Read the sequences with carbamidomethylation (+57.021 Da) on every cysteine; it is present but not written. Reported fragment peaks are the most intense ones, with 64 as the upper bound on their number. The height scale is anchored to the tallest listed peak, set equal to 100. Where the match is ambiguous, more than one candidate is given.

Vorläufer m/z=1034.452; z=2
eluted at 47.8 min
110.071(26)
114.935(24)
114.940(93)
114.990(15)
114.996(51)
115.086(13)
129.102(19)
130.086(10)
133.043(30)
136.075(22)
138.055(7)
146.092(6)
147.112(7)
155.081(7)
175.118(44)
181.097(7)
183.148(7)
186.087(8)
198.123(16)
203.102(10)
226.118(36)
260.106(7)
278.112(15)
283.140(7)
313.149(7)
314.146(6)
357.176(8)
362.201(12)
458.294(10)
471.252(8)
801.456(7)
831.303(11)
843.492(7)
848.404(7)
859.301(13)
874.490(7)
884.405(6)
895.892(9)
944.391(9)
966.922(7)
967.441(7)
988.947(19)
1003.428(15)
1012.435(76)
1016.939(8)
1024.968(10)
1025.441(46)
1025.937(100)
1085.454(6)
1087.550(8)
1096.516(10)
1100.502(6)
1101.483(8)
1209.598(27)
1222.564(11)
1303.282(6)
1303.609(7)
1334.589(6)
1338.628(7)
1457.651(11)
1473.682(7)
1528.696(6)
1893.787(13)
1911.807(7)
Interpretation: YNMNANEILYCTQGQAR with a sodium ion in place of a proton (+21.982 Da); the site is not settled (speculative, 30%); else anything else (fair, 70%)
Observed mass: 2066.889 Da
Annotated peaks: 133.043 = imm(C(cam)), 136.075 = imm(Y), 175.118 = y1, 260.106 = b2-H2O, 278.112 = b2, 314.146 = internal QGQ, 831.303 = a7, 859.301 = b7, 895.892 = y15++, 944.391 = y16-NH3++, 1025.441 = precursor-H2O++, 1025.937 = precursor-NH3++, 1085.454 = b9, 1096.516 = y9, 1209.598 = y10, 1457.651 = y12-NH3, 1528.696 = y13-NH3, 1893.787 = b16

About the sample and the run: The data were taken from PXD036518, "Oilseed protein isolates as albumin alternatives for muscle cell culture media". Sample details: organism: Brassica napus; material: rapeseed protein isolate; extract: alkaline extraction, acid precipitation, soluble at pH 7.2, ultrafiltration 3 kDa. Proteolytic enzyme: trypsin. MS2 spectra: HCD, acquired on Orbitrap Exploris 480.